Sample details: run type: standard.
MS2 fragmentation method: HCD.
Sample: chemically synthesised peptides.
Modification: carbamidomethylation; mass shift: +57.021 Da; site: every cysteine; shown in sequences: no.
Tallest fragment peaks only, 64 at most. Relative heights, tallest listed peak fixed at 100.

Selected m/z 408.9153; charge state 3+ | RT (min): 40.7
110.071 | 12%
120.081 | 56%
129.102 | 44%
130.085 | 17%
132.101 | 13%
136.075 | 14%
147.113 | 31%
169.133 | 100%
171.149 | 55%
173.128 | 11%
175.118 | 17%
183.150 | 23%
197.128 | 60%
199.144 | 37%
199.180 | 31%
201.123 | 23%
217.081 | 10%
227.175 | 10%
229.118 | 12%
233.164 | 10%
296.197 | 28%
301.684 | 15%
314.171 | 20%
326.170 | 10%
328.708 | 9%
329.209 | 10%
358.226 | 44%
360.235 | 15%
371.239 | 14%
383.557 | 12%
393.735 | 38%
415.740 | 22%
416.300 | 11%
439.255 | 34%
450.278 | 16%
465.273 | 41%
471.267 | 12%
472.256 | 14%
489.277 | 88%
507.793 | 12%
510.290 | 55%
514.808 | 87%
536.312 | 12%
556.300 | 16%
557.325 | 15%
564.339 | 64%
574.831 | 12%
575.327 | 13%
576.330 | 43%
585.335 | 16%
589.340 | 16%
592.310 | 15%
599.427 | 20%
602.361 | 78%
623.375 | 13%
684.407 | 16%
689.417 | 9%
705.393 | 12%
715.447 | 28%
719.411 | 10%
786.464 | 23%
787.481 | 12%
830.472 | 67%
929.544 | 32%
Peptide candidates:
  PVVVDLLERGK (very strong, 99%)
Modifications: none; Elemental formula: C55H97N15O16; Calculated monoisotopic mass: 1223.7238 Da; Mass error: +0.2 ppm; Matched intensity: 67%; Backbone bonds with an ion: 9 of 10; Observed mass: 1223.724 Da; Residues the ladder does not order: R9-G10
Ion assignments: 169.133: a2 | 489.277: y4 | 514.808: y9^2 | 602.361: y5 | 830.472: y7 | 564.339: y10^2 | 197.128: b2 | 171.149: internal VV-CO | 510.290: b5 | 129.102: y1-H2O | 358.226: y6^2 | 465.273: y8^2 | 199.144: internal VV | 929.544: y8 | 199.180: internal LL-CO | 147.113: y1 | 296.197: b3 | 715.447: y6 | 201.123: internal DL-CO | 415.740: y7^2 | 314.171: internal VVD | 130.085: y1-NH3 | 585.335: y5-NH3 | 360.235: y3 | 301.684: y5^2 | 472.256: y4-NH3 | 623.375: b6 | 229.118: internal DL | 471.267: y4-H2O | 227.175: internal LL